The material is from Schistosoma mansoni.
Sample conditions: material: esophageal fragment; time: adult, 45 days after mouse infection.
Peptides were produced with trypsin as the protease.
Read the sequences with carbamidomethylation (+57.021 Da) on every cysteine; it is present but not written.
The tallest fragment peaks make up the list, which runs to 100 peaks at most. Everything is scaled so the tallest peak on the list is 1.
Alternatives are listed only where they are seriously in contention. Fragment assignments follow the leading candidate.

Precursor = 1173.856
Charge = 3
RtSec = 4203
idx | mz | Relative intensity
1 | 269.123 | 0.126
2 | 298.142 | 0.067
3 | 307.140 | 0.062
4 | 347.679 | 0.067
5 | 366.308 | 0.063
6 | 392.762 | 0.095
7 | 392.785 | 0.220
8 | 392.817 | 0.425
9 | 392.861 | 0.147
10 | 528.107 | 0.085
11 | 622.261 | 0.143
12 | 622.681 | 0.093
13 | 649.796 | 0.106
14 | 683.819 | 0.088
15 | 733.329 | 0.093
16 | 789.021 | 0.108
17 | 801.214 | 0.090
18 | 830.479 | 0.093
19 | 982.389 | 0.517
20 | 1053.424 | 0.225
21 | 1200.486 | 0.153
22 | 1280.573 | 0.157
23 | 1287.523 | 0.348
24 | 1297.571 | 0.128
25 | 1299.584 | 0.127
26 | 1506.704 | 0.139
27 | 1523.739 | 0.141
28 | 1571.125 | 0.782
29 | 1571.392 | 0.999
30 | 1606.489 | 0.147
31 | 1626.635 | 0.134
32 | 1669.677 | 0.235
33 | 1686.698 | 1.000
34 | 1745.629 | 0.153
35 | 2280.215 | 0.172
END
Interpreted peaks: 1686.70 [y16], 982.39 [y9], 1287.52 [y12], 1669.68 [y16-NH3], 1053.42 [y10], 1280.57 [b12-NH3], 1200.49 [y11], 622.26 [y5], 1523.74 [b14], 1506.70 [b14-NH3], 1297.57 [b12], 269.12 [int(PNG)]
Best match: QTFPGHESDINAIIYFPNGMSFATGSDDATCR (prob. 0.90)
Molecular formula: C152H223N41O52S2
Calculated monoisotopic mass: 3518.5507 Da
Bonds covered: 8 of 31
Neutral mass: 3518.546 Da
Order not fixed by the main ion series: Q1-A12, Y15-F16, P17-M20, T24-D27, D28-R32